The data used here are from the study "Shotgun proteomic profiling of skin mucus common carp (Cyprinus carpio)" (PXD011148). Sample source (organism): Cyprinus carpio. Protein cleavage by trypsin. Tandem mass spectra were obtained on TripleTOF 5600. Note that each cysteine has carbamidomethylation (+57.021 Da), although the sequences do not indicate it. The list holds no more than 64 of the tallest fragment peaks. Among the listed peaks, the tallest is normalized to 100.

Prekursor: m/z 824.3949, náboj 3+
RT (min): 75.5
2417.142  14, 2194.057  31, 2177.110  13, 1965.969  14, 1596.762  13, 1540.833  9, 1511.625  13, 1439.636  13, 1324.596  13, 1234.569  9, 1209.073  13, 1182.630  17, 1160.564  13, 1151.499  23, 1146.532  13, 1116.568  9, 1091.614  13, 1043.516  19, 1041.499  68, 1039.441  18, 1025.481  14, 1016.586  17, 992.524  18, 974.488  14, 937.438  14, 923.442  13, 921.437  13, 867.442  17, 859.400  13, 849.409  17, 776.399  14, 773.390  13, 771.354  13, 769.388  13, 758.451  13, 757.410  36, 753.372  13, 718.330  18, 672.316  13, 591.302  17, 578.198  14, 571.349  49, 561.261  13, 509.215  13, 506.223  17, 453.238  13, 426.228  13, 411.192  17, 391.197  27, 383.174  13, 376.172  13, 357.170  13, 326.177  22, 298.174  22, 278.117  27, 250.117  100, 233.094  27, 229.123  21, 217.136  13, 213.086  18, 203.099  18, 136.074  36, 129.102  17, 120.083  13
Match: NYIDMIERTYETGQGEPDLVK
Probability correct: 90%
Mods: none
Formula: C107H167N27O38S
Theoretical neutral mass: 2470.1686 Da
Intensity explained: 32%
Residues the ladder does not order: N1-Y2, M5-Q14, G15-E16, P17-K21
Annotation: {"y5": 571.349, "y7": 757.410, "y17": 1965.969, "y19": 2194.057, "b2": 278.117, "b3": 391.197, "b4": 506.223, "y1-H2O": 129.102, "y8-H2O": 867.442, "y17-H2O(2+)": 974.488, "a2": 250.117, "immonium Y": 136.074}